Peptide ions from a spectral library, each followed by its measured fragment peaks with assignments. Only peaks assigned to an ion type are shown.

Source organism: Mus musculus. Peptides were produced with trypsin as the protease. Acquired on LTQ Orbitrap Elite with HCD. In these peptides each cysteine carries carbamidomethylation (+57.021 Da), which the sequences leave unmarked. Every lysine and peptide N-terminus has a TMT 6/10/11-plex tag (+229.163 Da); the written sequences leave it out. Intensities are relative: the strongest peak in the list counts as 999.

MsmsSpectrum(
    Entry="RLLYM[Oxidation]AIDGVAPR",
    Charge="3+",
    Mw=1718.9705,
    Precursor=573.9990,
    ms2=[(112.087,105,"immonium R-NH3"),(136.076,774,"immonium Y"),(158.092,150,"y1-NH3"),(175.119,330,"y1"),(193.640,164,"b1 2+"),(230.170,441,"cleaved tag"),(255.145,861,"y2-NH3"),(272.125,113,"int. DGV"),(272.171,216,"y2"),(306.725,113,"b3 2+"),(326.182,237,"y3-NH3"),(343.212,169,"y3"),(386.271,109,"b1"),(388.254,132,"b4 2+"),(461.775,159,"b5 2+"),(482.329,387,"b2-NH3"),(499.299,999,"y5"),(552.664,180,"prec-CH4SO 3+"),(552.999,275,"prec-CH4SO 3+ 13C"),(595.413,459,"b3-NH3"),(614.326,678,"y6"),(639.857,97,"b9 2+"),(727.413,217,"y7"),(758.477,243,"b4-NH3"),(775.502,88,"b4"),(798.447,314,"y8"),(858.543,81,"b5-CH4SO"),(929.578,126,"b6-CH4SO")]
)
How sure: confident